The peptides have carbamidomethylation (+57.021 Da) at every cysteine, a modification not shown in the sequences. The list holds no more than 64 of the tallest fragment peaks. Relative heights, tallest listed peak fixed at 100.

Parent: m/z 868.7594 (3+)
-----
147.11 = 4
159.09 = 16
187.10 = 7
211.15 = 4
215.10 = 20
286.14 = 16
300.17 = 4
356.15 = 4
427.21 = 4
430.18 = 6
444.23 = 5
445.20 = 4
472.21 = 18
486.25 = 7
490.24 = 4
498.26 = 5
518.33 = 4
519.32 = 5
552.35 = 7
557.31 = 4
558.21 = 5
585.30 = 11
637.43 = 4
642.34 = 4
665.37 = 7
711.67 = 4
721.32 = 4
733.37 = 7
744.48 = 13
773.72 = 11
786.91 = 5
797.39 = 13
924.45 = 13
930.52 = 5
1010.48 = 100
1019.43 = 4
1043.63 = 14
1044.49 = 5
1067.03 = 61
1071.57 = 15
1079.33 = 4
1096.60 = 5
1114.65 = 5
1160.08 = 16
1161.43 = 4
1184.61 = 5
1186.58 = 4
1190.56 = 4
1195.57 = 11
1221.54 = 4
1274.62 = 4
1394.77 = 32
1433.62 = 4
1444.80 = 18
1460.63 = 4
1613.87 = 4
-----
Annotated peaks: imm W 159.09 | b2 215.10 | b3 286.14 | b4 472.21 | b5 585.30 | y6 744.48 | y21³⁺ 797.39 | y16²⁺ 924.45 | y8 930.52 | y18²⁺ 1010.48 | y9 1043.63 | y19²⁺ 1067.03 | y10 1114.65 | y20²⁺ 1160.08 | y21-H2O²⁺ 1186.58 | y21²⁺ 1195.57 | y13 1444.80
Putative IDs:
* DVAWLGDCDQGCLALADLLGWKK - 90%
Chemical formula: C115H178N30O35S2
Monoisotopic mass: 2603.2512 Da
Precursor error: +2.0 ppm
Matched intensity: 61%
Cleavages seen: 10 of 22
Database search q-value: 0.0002
Taxon: Mus musculus
Measured neutral mass: 2603.256 Da

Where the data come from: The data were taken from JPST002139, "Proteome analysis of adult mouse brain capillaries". Sampled organism(s): Mus musculus. Peptides were generated by digestion with trypsin. The data come from TripleTOF 5600.